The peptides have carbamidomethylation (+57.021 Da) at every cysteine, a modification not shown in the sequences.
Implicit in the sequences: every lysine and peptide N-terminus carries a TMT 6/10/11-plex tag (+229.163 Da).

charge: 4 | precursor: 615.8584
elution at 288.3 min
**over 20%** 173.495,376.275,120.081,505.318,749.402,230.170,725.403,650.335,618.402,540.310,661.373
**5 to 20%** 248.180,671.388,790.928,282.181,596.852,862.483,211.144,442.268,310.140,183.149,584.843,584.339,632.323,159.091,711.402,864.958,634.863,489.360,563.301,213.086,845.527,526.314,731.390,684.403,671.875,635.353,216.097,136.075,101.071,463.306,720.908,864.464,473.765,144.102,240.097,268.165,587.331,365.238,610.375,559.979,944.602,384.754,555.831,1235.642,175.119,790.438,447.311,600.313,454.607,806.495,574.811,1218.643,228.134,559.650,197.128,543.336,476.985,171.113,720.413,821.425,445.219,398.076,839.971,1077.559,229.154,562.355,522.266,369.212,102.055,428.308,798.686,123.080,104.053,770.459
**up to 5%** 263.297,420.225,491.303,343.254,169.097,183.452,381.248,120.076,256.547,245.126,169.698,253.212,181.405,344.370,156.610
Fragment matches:
  376.275 y1 +K
  505.318 y2 +E
  618.402 y3 +L
  845.527 y5 +NL
  944.602 y6 +V
  563.301 b3 +DFA
  650.335 b4 +S
  749.402 b5 +V
  862.483 b6 +L
  1235.642 b10
  632.323 b4-18
  731.390 b5-18
  282.181 int. PLA
  369.212 int. ASPL
  381.248 int. PLAV
  102.055 imm E
  120.081 imm F
  230.170 whole tag
Candidate peptides:
- DFASVLTNASPLAVNLLEK, 0.99
Chemical formula: C106[13C]8H188N24[15N]2O33 | Calculated monoisotopic mass: 2459.4041 Da | Mass error: +0.2 ppm | Matched intensity: 35% | Precursor neutral mass: 2459.404 Da | Residues whose order the peaks leave open: D1-A3, T7-S10, P11-A13, N15-L16

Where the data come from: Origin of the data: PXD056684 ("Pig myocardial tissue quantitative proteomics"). The sample was prepared from Sus scrofa domesticus. Sample details: strain: Large White; material: myocardial tissue. The proteins were cleaved with trypsin. These are HCD spectra acquired on Orbitrap Fusion.